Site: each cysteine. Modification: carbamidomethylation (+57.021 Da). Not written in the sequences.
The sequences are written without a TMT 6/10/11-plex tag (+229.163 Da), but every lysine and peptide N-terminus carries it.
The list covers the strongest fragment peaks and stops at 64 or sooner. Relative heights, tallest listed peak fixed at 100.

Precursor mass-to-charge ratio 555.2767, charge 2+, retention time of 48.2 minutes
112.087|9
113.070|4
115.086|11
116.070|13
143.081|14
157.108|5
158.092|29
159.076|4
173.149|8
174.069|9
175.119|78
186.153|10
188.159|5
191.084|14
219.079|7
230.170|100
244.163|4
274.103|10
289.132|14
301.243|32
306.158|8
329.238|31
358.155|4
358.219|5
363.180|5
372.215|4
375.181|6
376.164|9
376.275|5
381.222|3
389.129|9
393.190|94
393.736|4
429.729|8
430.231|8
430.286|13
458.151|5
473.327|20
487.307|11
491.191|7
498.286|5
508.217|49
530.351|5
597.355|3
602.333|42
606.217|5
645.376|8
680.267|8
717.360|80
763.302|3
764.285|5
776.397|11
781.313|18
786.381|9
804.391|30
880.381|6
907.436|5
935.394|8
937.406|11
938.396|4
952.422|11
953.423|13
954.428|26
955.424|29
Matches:
#1 VTGDDSMR, probability 99%
Calculated monoisotopic mass: 1108.5386 Da
Explained intensity: 73%
Bond coverage: 7 of 7
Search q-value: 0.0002
Source protein: Filamin-A (FLNA, P21333)
Position in protein: 1952-1959
Taxon: Homo sapiens
Observed mass: 1108.539 Da
Annotation: 112.087 -> imm R-NH3 | 157.108 -> y1-H2O | 158.092 -> y1-NH3 | 159.076 -> int TG | 175.119 -> y1 | 191.084 -> int SM-CO | 219.079 -> int SM | 230.170 -> intact tag | 274.103 -> int TGD | 289.132 -> y2-NH3 | 301.243 -> a1 | 306.158 -> y2 | 329.238 -> b1 | 375.181 -> y3-H2O | 376.164 -> y3-NH3 | 389.129 -> int TGDD | 393.190 -> y3 | 430.286 -> b2 | 487.307 -> b3 | 491.191 -> y4-NH3 | 508.217 -> y4 | 602.333 -> b4 | 606.217 -> y5-NH3 | 680.267 -> y6 | 717.360 -> b5 | 763.302 -> y7-H2O | 764.285 -> y7-NH3 | 776.397 -> a6 | 781.313 -> y7 | 786.381 -> b6-H2O | 804.391 -> b6

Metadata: The sample was sourced from Homo sapiens. Proteins were subjected to digestion with trypsin. Acquired on Q Exactive.